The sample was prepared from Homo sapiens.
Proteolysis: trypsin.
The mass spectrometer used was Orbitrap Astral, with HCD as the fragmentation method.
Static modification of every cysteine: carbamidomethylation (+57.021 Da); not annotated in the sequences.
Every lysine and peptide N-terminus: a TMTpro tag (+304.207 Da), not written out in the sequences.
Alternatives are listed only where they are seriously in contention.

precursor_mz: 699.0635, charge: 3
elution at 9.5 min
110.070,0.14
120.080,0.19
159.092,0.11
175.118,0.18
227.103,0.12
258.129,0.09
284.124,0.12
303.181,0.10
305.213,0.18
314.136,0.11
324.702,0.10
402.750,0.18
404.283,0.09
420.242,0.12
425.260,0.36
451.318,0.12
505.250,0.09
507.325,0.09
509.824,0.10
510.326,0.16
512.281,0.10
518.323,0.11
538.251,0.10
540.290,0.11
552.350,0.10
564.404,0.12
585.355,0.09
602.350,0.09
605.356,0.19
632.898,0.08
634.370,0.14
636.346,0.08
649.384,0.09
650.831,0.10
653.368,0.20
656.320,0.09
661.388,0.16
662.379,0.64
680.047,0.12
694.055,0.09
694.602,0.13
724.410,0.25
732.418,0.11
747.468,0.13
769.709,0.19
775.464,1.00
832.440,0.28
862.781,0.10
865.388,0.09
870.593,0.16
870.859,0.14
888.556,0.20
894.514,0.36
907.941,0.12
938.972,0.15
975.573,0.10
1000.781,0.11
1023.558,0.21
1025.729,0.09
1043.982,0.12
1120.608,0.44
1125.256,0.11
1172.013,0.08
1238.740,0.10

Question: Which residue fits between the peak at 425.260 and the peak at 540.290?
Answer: Gap of 115.030 observed, consistent with residue mass 115.027 for aspartate (D).

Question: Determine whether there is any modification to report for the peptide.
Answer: The answer is no.

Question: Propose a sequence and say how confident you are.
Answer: VNSGLISPEGLAIDHIR - secure, 99%

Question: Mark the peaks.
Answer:
H immonium 110.070
y1 175.118
int(PE) 227.103
int(PEG) 284.124
intact tag 305.213
int(SPE) 314.136
b1 404.283
y3 425.260
y9^2+ 512.281
b2 518.323
y4 540.290
b3 605.356
y5-NH3 636.346
y5 653.368
b4 662.379
y6 724.410
a5 747.468
b5 775.464
b6 888.556
y8 894.514
b7 975.573
y9 1023.558
y10 1120.608

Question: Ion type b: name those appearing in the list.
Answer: b1, b2, b3, b4, b5, b6 and b7.

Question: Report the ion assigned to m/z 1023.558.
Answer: mz=1023.558; ion=y9; description=the last 9 residues (EGLAIDHIR), charge 1+

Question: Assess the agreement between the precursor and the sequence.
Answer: Theoretical m/z = 699.0659, thus error = -3.4 ppm.